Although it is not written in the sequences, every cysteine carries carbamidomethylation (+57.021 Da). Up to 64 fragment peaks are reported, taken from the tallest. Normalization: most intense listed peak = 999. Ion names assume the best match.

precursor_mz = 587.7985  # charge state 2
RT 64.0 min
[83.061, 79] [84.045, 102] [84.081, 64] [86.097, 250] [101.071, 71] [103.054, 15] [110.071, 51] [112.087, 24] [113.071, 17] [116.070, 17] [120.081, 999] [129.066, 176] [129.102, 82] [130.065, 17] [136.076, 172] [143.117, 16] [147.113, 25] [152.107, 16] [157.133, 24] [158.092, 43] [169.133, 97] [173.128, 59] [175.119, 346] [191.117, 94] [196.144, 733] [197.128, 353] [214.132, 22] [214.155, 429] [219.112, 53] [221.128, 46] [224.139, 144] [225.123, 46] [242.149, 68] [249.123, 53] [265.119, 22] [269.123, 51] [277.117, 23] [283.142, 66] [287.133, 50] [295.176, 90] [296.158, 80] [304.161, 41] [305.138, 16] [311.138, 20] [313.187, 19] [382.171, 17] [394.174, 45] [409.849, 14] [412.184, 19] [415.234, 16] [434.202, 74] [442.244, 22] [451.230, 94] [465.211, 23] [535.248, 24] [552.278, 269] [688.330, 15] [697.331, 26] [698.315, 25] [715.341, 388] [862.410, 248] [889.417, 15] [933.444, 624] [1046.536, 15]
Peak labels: {"175.12": "y1 +R", "304.16": "y2 +E", "451.23": "y3 +F", "552.28": "y4 +T", "715.34": "y5 +Y", "862.41": "y6 +F", "933.44": "y7 +A", "1046.54": "y8 +I", "242.15": "b2 +QI", "313.19": "b3 +A", "158.09": "y1-17", "287.13": "y2-17", "434.20": "y3-17", "535.25": "y4-17", "697.33": "y5-18", "698.32": "y5-17", "224.14": "b2-18", "225.12": "b2-17", "295.18": "b3-18", "296.16": "b3-17", "442.24": "b4-18", "101.07": "a1", "214.16": "a2", "191.12": "int AF-28", "219.11": "int AF", "221.13": "int TF-28", "249.12": "int TF", "265.12": "int YT", "277.12": "int FE", "283.14": "int FY-28", "311.14": "int FY", "394.17": "int FYT-18", "412.18": "int FYT", "84.05": "imm(E-18)", "86.10": "imm(L/I)", "112.09": "imm(R-17)", "120.08": "imm(F)", "136.08": "imm(Y)"}
Best match: QIAFYTFER [0.99]
Calculated mass: 1173.5819 Da; Measured neutral mass: 1173.582 Da

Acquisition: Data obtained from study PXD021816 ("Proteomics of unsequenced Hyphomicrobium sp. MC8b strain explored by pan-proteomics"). Organism(s): Hyphomicrobium sp. MC8b. Differential label-free shotgun proteomics of the unsequenced dichloromethane-degrading bacterium Hyphomicrobium sp. MC8b grown with dichloromethane or methanol as sole carbon source (five biological replicates each in the study), searched against a pan-proteome database of 13 Hyphomicrobium genomes. The aim was to identify proteins needed for dichloromethane degradation, notably the DcmA dehalogenase. Sample conditions: strain: MC8b; material: cells; medium: mineral minimal medium; time: exponential phase; genome: PRJEB40967. The proteins underwent trypsin digestion. Analysis was carried out on Q Exactive HF.